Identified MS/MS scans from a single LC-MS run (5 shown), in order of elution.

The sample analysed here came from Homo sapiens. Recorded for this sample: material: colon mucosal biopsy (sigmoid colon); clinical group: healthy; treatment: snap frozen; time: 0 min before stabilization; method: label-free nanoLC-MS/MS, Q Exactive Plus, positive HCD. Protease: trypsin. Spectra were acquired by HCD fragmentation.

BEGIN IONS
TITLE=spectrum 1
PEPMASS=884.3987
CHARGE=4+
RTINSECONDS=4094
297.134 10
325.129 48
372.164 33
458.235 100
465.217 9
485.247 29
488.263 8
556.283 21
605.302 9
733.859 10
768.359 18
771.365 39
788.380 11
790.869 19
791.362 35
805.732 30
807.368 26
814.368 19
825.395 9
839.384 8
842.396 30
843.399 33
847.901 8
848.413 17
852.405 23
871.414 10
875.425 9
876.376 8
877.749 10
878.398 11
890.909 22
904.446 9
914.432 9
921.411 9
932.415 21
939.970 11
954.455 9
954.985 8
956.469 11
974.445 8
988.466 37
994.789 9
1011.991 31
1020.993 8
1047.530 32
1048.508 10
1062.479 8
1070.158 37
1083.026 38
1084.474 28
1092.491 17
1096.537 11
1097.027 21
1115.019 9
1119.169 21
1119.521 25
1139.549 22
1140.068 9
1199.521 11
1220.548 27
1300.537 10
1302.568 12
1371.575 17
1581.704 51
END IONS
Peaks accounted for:
| m/z | ion |
|---|---|
| 605.302 | int(PEAGIH) |
| 791.362 | y14^2+ |
| 807.368 | y7 |
| 839.384 | y31^4+ |
| 875.425 | y16-17^2+ |
| 914.432 | b8-18 |
| 921.411 | y8 |
| 932.415 | y17-18^2+ |
| 1062.479 | y20-17^2+ |
| 1084.474 | y9 |
| 1199.521 | y10 |
| 1220.548 | y23^2+ |
| 1300.537 | y11 |
| 1371.575 | y12 |
| 1581.704 | y14 |
Likeliest peptide: [Carbamyl]-HFPEAGIHYPDSTTGDGKPLATDYNGNC[Carbamidomethyl]SLEK, probability 90%
Molecular formula: C152H224N42O54S | Mass error: -3.9 ppm | Source protein: NADH dehydrogenase [ubiquinone] 1 alpha subcomplex subunit 10, mitochondrial (NDUFA10, O95299) | Precursor neutral mass: 3533.566 Da

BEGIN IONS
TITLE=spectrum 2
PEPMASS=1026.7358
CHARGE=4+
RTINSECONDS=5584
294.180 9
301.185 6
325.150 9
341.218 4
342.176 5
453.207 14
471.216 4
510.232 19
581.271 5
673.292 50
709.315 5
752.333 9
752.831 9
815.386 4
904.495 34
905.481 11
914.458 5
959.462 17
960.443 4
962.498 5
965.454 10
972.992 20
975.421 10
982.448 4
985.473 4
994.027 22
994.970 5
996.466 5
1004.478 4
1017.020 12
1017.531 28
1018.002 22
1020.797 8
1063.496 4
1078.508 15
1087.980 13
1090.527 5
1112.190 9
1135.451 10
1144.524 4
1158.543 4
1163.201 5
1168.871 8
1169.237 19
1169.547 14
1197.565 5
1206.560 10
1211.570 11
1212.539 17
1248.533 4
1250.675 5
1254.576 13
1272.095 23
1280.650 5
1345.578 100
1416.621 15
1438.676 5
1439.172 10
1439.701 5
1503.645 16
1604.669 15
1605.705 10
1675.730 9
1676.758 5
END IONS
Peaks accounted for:
| m/z | ion |
|---|---|
| 325.150 | b4-18 |
| 342.176 | int(VGGQ) |
| 453.207 | b5-18 |
| 471.216 | b5 |
| 510.232 | b6-18 |
| 581.271 | b7-18 |
| 673.292 | y10^2+ |
| 752.333 | y12^2+ |
| 752.831 | y12^2+ M+1 |
| 815.386 | y6 |
| 959.462 | y26^3+ |
| 975.421 | y7 |
| 1087.980 | y19^2+ |
| 1135.451 | y8 |
| 1144.524 | y20^2+ |
| 1168.871 | y33^3+ |
| 1211.570 | y35^3+ |
| 1248.533 | y9 |
| 1272.095 | y23^2+ |
| 1345.578 | y10 |
| 1416.621 | y11 |
| 1438.676 | y26^2+ |
| 1439.172 | y26^2+ M+1 |
| 1503.645 | y12 |
| 1604.669 | y13 |
| 1675.730 | y14 |
Likeliest peptide: EVGGQGAGNTGGLEPVHPASLPDSSLATSAPLC[Carbamidomethyl]C[Carbamidomethyl]TLC[Carbamidomethyl]HER via the M+1 peak, probability 85%
Molecular formula: C169H272N52O61S3 | Source protein: Interferon regulatory factor 2-binding protein 2 (IRF2BP2, Q7Z5L9) | Precursor neutral mass: 4102.914 Da (M+1 peak)

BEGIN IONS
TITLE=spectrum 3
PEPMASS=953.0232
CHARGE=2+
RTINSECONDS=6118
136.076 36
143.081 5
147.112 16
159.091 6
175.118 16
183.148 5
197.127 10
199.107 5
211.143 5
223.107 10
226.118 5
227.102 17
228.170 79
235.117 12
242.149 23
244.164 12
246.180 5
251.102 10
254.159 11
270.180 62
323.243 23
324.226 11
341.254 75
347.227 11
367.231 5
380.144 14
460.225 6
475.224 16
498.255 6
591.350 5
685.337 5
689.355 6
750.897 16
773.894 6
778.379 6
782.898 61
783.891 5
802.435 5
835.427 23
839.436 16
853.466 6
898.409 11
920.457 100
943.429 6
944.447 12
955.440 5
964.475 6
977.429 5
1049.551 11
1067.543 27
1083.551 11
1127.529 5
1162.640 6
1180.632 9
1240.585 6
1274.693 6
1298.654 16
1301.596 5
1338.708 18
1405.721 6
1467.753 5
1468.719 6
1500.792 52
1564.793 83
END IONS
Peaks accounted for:
| m/z | ion |
|---|---|
| 147.112 | y1 |
| 199.107 | int(PE-28) |
| 211.143 | b2-17 |
| 227.102 | int(PE) |
| 228.170 | b2 |
| 246.180 | y2 |
| 323.243 | b3-18 |
| 324.226 | b3-17 |
| 341.254 | b3 |
| 347.227 | y3 |
| 498.255 | int(PEGTI) |
| 591.350 | y5 |
| 689.355 | y6-17 |
| 750.897 | y14-64^2+ |
| 773.894 | y14-18^2+ |
| 782.898 | y14^2+ |
| 839.436 | y15^2+ |
| 1067.543 | y9 |
| 1180.632 | y10 |
| 1274.693 | y12-64 |
| 1338.708 | y12 |
| 1467.753 | y13 |
| 1500.792 | y14-64 |
| 1564.793 | y14 |
Likeliest peptide: VKIPEGTILTM[Oxidation]DMLTVK, probability 95%
Molecular formula: C84H149N19O26S2 | Mass error: -2.3 ppm | Source protein: N-acetylneuraminate-9-phosphate synthase (NANS, Q9NR45) | Precursor neutral mass: 1904.032 Da

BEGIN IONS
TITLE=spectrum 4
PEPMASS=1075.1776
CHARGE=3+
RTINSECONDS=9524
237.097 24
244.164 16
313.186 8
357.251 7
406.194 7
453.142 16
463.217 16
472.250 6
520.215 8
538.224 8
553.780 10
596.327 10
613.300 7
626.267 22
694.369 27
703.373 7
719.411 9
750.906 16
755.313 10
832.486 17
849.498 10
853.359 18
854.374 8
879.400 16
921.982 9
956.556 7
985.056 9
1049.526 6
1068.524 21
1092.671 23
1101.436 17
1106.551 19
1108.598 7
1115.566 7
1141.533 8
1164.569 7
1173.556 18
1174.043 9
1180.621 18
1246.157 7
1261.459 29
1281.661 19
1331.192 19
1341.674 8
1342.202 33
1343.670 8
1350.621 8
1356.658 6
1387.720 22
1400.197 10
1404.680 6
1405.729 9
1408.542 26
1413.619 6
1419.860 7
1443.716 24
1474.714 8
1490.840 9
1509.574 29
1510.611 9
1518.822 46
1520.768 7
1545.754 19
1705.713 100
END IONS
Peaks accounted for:
| m/z | ion |
|---|---|
| 553.780 | b11^2+ |
| 613.300 | b6 |
| 626.267 | y5 |
| 694.369 | b14-18^2+ |
| 703.373 | b14^2+ |
| 750.906 | b15-18^2+ |
| 755.313 | y6 |
| 853.359 | y14^2+ |
| 854.374 | y7 |
| 1049.526 | b10 |
| 1101.436 | y9 |
| 1106.551 | b11 |
| 1261.459 | y10 |
| 1387.720 | b14-18 |
| 1405.729 | b14 |
| 1408.542 | y11 |
| 1509.574 | y12 |
| 1518.822 | b15 |
| 1705.713 | y14 |
Likeliest peptide: INDGGRPPLEGIVSLPVTFC[Carbamidomethyl]SC[Carbamidomethyl]VEGSC[Carbamidomethyl]FR, probability 90%
Molecular formula: C138H219N39O44S3 | Mass error: -4.7 ppm | Source protein: Cadherin-17 (CDH17, Q12864) | Precursor neutral mass: 3222.511 Da

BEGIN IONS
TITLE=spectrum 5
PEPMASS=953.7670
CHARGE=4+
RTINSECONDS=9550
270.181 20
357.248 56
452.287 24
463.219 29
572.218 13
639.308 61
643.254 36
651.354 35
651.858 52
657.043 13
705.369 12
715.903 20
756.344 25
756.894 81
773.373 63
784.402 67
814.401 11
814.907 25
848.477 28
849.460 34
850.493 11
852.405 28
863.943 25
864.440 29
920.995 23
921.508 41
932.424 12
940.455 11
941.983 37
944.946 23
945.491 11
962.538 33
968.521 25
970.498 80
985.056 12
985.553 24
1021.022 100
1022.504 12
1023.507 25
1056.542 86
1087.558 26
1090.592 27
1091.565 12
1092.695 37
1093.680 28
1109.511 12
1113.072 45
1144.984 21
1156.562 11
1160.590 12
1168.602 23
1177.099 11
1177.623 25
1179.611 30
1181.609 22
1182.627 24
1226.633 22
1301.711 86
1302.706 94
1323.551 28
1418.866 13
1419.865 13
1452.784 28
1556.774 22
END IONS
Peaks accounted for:
| m/z | ion |
|---|---|
| 270.181 | b3 |
| 452.287 | int(PLLQ) |
| 639.308 | int(PQNEGL) |
| 756.344 | y7-17 |
| 756.894 | y14^2+ |
| 773.373 | y7 |
| 814.401 | y15^2+ |
| 814.907 | y15^2+ M+1 |
| 863.943 | y16^2+ |
| 864.440 | y16^2+ M+1 |
| 941.983 | y18^2+ |
| 968.521 | y28^3+ |
| 970.498 | y19^2+ |
| 1021.022 | y20^2+ |
| 1023.507 | y9 |
| 1056.542 | y21^2+ |
| 1113.072 | y22^2+ |
| 1168.602 | y23-17^2+ |
| 1177.099 | y23^2+ |
| 1179.611 | y11 |
| 1226.633 | y24^2+ |
Likeliest peptide: GLVPQNEGLPLLQVQLATGGVVDPVHGVHLPQAAAC[Carbamidomethyl]R via the M+1 peak, probability 90%
Molecular formula: C168H276N50O49S | Source protein: Epiplakin (EPPK1, P58107) | Precursor neutral mass: 3811.039 Da (M+1 peak)